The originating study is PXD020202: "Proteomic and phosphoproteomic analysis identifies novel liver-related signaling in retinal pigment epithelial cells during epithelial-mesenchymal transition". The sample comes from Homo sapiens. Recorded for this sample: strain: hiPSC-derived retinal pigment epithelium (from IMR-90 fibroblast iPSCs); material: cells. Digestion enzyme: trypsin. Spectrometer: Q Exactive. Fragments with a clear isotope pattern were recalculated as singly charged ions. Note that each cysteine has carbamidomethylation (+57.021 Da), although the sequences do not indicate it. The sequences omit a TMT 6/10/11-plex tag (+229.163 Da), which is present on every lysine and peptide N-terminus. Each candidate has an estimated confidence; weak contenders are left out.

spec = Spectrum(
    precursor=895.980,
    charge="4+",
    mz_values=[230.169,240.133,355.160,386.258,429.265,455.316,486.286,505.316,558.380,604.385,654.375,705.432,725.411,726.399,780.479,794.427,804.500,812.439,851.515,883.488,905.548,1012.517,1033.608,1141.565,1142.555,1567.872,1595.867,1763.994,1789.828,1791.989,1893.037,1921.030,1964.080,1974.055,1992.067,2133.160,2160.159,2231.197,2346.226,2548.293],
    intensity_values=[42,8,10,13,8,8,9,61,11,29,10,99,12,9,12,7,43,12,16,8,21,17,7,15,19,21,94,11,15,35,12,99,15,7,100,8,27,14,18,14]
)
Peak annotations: 505.316 (y2), 604.385 (y3), 705.432 (y4), 804.500 (y5), 905.548 (y6), 1033.608 (y7), 429.265 (b2), 486.286 (b3), 654.375 (b5), 725.411 (b6), 812.439 (b7), 883.488 (b8), 1012.517 (b9), 1141.565 (b10), 1595.867 (b12), 1791.989 (b14), 1921.030 (b15), 1992.067 (b16), 2160.159 (b18), 2231.197 (b19), 794.427 (b7-H2O), 1974.055 (b16-H2O), 1567.872 (a12), 1763.994 (a14), 1893.037 (a15), 1964.080 (a16), 240.133 (int PAA), 455.316 (int PK), 558.380 (int TVK), 780.479 (int PKPVE), 851.515 (int PKPVEA), 230.169 (intact tag)
Match: AQGPAASAEEPKPVEAPAANSDQTVTVKE picked at isotope +1 75%; AQGPAASAEEPKPVEAPAAN[Deamidated]SDQTVTVKE 15%
Either deamidation, or the instrument picked a heavier isotope.
Protein match: Brain acid soluble protein 1 (BASP1, P80723); Location: 199-227; Taxon: Homo sapiens